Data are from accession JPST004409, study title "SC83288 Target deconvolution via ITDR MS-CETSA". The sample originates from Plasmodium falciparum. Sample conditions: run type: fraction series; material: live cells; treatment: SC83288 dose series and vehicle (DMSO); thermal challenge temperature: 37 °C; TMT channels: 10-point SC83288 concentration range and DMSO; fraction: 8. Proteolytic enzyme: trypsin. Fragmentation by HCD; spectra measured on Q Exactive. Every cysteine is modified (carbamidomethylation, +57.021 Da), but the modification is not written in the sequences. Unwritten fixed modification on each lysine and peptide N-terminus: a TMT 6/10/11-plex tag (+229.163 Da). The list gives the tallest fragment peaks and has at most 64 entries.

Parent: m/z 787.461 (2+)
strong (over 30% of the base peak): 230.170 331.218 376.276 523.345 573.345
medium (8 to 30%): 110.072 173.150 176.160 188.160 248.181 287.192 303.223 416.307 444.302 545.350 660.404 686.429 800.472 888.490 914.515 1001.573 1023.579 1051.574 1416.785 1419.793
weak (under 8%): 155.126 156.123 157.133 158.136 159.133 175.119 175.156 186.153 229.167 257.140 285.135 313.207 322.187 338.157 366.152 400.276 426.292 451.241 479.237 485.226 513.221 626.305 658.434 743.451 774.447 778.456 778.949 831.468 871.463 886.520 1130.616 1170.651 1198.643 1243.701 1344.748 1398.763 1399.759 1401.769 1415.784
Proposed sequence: TLEIGGNHFK
Estimated probability: 0.99
Mods: only the fixed ones; Chemical formula: C66[13C]8H118N16[15N]2O19; Share of listed intensity explained: 78%; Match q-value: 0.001; Organism: Plasmodium falciparum; Precursor neutral mass: 1572.907 Da
Assigned peaks: {"H immonium": 110.072, "tag ion": 230.170, "internal HF-CO": 257.140, "internal HF": 285.135, "a1": 303.223, "b1": 331.218, "internal GGNH": 366.152, "y1": 376.276, "a2": 416.307, "b2-H2O": 426.292, "b2": 444.302, "y2": 523.345, "a3": 545.350, "b3": 573.345, "a4": 658.434, "y3": 660.404, "b4": 686.429, "b5": 743.451, "y4": 774.447, "prec-H2O++": 778.456, "prec-NH3++": 778.949, "b6": 800.472, "y5": 831.468, "y6-NH3": 871.463, "a7": 886.520, "y6": 888.490, "b7": 914.515, "y7": 1001.573, "a8": 1023.579, "b8": 1051.574, "y8": 1130.616, "a9": 1170.651, "b9": 1198.643, "y9": 1243.701}